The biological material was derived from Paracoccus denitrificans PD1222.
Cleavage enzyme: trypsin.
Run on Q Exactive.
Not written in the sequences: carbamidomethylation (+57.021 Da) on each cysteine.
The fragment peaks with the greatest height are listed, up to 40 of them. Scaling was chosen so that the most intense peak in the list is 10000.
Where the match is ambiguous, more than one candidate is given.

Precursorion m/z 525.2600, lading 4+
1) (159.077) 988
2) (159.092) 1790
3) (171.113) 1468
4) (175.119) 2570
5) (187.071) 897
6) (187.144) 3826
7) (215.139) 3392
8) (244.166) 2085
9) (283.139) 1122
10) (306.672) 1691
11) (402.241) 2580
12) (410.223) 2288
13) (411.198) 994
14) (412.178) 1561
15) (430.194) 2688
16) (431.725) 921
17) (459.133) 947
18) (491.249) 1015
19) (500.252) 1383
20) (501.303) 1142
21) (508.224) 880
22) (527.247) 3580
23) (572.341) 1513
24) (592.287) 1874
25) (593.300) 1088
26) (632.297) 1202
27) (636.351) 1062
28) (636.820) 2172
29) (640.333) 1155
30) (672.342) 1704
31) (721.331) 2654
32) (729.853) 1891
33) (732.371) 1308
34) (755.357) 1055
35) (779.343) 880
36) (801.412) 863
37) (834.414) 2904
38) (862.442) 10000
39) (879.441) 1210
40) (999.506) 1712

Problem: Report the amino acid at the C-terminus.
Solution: R, arginine.

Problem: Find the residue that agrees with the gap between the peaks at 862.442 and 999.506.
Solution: The spacing comes out at 137.064. That corresponds to histidine (H), residue mass 137.059.

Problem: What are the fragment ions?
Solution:
y1: 175.119
y4: 402.241
y6: 636.351
y8: 862.442
y8++: 431.725
y9: 999.506
y9++: 500.252
y11++: 593.300
y12++: 636.820
y13++: 672.342
y14++: 729.853
b4: 430.194
b5: 527.247
b6: 640.333
b7: 755.357
y9-H2O++: 491.249
b3-H2O: 283.139
b4-H2O: 412.178
int AS: 159.077
int VA: 171.113
int DA: 187.071
int SSVH: 411.198

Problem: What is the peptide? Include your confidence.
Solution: DGKEPLDASSVHPEAYGVAR
Match confidence: 99%